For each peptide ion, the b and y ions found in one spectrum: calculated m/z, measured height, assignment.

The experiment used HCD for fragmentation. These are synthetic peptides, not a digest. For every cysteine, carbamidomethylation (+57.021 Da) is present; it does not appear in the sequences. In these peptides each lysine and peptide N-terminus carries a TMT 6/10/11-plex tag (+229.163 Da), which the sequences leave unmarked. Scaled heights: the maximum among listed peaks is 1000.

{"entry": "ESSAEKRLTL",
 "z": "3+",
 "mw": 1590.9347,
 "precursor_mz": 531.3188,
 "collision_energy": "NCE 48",
 "peak_mz": [132.1019,233.1496,359.2128,430.3000,446.2448,502.3347,530.3398,533.2769,545.8109,604.3140,617.3718,733.3566],
 "abundance": [180,270,680,190,560,90,70,1000,480,690,150,490],
 "label": ["y1","y2","b1","y5²⁺","b2","y4","y7²⁺","b3","b6²⁺","b4","y9²⁺","b5"]}

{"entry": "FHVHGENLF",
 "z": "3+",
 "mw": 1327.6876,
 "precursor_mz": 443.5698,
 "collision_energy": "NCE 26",
 "peak_mz": [166.0863,279.1703,375.7161,404.2268,468.7481,514.2975,525.7695,582.3116,613.3660,750.4249],
 "abundance": [240,10,70,40,130,50,1000,240,100,50],
 "label": ["y1","y2","b4²⁺","b5²⁺","b6²⁺","b2","b7²⁺","b8²⁺","b3","b4"]}

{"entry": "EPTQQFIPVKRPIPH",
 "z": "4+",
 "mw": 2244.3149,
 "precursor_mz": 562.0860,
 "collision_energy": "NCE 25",
 "peak_mz": [253.1295,359.2128,391.5870,429.2817,478.3045,520.9907,557.3132,563.6769,586.8769,643.4189,665.0715,685.3718,716.9531,780.9824,813.4304,960.4988],
 "abundance": [16,48,48,32,32,32,143,16,1000,238,79,95,286,175,111,63],
 "label": ["y2","b1","y8³⁺","y9³⁺","y10³⁺","y11³⁺","b3","y12³⁺","y8²⁺","y9²⁺","b13³⁺","b4","y10²⁺","y11²⁺","b5","b6"]}

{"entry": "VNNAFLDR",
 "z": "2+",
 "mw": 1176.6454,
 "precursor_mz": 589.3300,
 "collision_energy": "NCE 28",
 "peak_mz": [175.1190,290.1459,329.2386,368.1928,403.2299,443.2816,550.2984,557.3245,621.3355,628.3616,775.4300,849.4213,888.5141,1003.5410],
 "abundance": [1000,20,160,10,10,30,10,50,20,90,80,60,40,190],
 "label": ["y1","y2","b1","y6²⁺","y3","b2","y4","b3","y5","b4","b5","y7","b6","b7"]}

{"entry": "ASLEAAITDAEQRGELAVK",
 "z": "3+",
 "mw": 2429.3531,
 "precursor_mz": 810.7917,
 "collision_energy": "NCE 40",
 "peak_mz": [301.2073,376.2757,388.2393,475.3441,501.3234,546.3813,565.3481,629.8694,630.3660,659.4653,665.3880,701.4031,722.9015,772.4402,788.5079,793.4228,829.9673,845.5294,865.4859,885.5243,901.0045,942.9969,965.5258,978.5154,986.5720,1001.6305,1022.0678,1028.0496,1065.5839,1101.5989,1172.6360,1301.6786,1329.7688,1429.7372,1444.7958,1545.8434,1658.9275,1729.9646,1801.0017],
 "abundance": [400,730,470,290,330,320,460,30,780,230,1000,640,60,940,70,70,60,400,100,310,180,40,140,140,110,20,70,70,140,540,320,110,80,40,40,100,40,30,30],
 "label": ["b1","y1","b2","y2","b3","y3","y8²⁺","y9²⁺","b4","y4","y10²⁺","b5","y11²⁺","b6","y5","b13²⁺","y13²⁺","y6","y14²⁺","b7","y15²⁺","b16²⁺","y16²⁺","b17²⁺","b8","y7","y17²⁺","b18²⁺","y18²⁺","b9","b10","b11","y10","b12","y11","y12","y13","y14","y15"]}

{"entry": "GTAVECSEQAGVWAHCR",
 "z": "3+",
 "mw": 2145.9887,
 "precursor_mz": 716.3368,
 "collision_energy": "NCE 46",
 "peak_mz": [175.1190,236.6079,287.1917,335.1496,388.2393,459.2765,472.2085,543.2456,558.3448,687.3875,729.3250,828.3934,847.4181,885.4148,934.4501,956.4519,1063.4928,1084.5105],
 "abundance": [170,40,80,160,290,1000,120,140,670,360,100,20,60,60,30,40,20,10],
 "label": ["y1","y3²⁺","b1","y2","b2","b3","y3","y4","b4","b5","y5","y6","b6","y7","b7","y8","b8","y9"]}

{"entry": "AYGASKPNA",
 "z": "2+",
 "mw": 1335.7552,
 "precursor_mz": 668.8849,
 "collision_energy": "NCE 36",
 "peak_mz": [204.0979,301.1506,301.2073,464.2707,518.8132,521.2921,567.3396,592.3292,624.3611,658.4086,679.3613,745.4406,816.4777,873.4991,1036.5625],
 "abundance": [30,230,760,320,1000,190,30,240,380,160,210,170,90,290,320],
 "label": ["y2","y3","b1","b2","b6²⁺","b3","b7²⁺","b4","b8²⁺","y4","b5","y5","y6","y7","y8"]}

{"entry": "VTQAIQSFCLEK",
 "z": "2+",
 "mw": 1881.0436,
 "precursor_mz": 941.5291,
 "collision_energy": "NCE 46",
 "peak_mz": [329.2386,376.2757,430.2863,505.3183,558.3448,618.4024,629.3820,742.4661,778.4330,870.5247,925.5015,957.5566,1012.5335,1140.5920],
 "abundance": [910,460,580,190,1000,90,730,170,70,80,30,30,20,10],
 "label": ["b1","y1","b2","y2","b3","y3","b4","b5","y4","b6","y5","b7","y6","y7"]}